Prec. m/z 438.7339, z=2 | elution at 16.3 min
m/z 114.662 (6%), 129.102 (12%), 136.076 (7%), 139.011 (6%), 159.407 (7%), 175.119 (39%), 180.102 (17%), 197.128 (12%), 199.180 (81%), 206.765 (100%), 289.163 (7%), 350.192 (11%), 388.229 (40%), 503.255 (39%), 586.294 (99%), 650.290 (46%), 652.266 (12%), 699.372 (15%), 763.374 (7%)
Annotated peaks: 175.12 -> y1, 289.16 -> y2, 388.23 -> y3, 503.26 -> y4, 650.29 -> y5, 763.37 -> y6, 586.29 -> y5-CH4SO, 699.37 -> y6-CH4SO, 199.18 -> a2
Best hit: IIM(ox)DVNR
Estimated confidence: 0.99
Molecular formula: C36H65N11O12S; Calculated mass: 875.4535 Da; Precursor mass error: -0.3 ppm; Intensity explained: 66%; Bond coverage: 6 of 6; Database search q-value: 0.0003; Neutral mass: 875.453 Da; Residues the ladder does not order: none

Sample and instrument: The sample was sourced from Pyrococcus furiosus. Sample conditions: material: His-tag affinity eluate from cell lysate; genotype: His-tagged rpoD (RNA polymerase subunit D); treatment: pulldown bait: His-tagged RNA polymerase; time: 12 hours growth; medium: half-strength SME with yeast extract, peptone, pyruvate; setting: 95 °C, anaerobic. The proteins were cleaved with trypsin. The instrument in this experiment was Q Exactive HF.